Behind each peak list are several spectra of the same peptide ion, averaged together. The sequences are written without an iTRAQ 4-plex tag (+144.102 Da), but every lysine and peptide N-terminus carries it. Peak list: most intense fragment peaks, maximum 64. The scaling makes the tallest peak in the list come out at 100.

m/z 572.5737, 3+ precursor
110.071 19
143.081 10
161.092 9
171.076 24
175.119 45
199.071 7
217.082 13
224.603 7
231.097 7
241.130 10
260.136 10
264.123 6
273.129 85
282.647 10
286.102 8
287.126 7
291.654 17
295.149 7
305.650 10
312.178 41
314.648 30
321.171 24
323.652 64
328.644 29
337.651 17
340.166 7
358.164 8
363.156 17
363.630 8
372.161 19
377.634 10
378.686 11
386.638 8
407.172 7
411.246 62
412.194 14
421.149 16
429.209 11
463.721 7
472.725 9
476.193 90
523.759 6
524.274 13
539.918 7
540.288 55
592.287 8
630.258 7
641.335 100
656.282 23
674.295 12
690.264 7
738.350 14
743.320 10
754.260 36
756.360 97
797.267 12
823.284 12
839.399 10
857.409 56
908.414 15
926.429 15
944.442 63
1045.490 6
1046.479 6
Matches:
* DM(ox)S(ph)PTSTDTEVHR | high, 99%
Molecular formula: C62[13C]3H107N19[15N]O30PS; Theoretical neutral mass: 1714.6991 Da; Bond coverage: 11 of 12
Interpreted peaks:
- 175.119: y1
- 312.178: y2
- 411.246: y3
- 540.288: y4
- 641.335: y5
- 321.171: y5²⁺
- 756.360: y6
- 378.686: y6²⁺
- 857.409: y7
- 429.209: y7²⁺
- 944.442: y8
- 472.725: y8²⁺
- 1045.490: y9
- 260.136: b1
- 407.172: b2
- 295.149: y2-NH3
- 738.350: y6-H2O
- 839.399: y7-H2O
- 926.429: y8-H2O
- 463.721: y8-H2O²⁺
- 476.193: b3-H3PO4
- 674.295: b5-H3PO4
- 754.260: b5-H2O
- 539.918: p-H3PO4³⁺
- 199.071: internal-TD-H2O
- 217.082: internal-TD
- 231.097: internal-TE
- 110.071: Imm-H
- 1046.479: y9 13C

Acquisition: Material from Mus musculus was analysed. These are HCD spectra.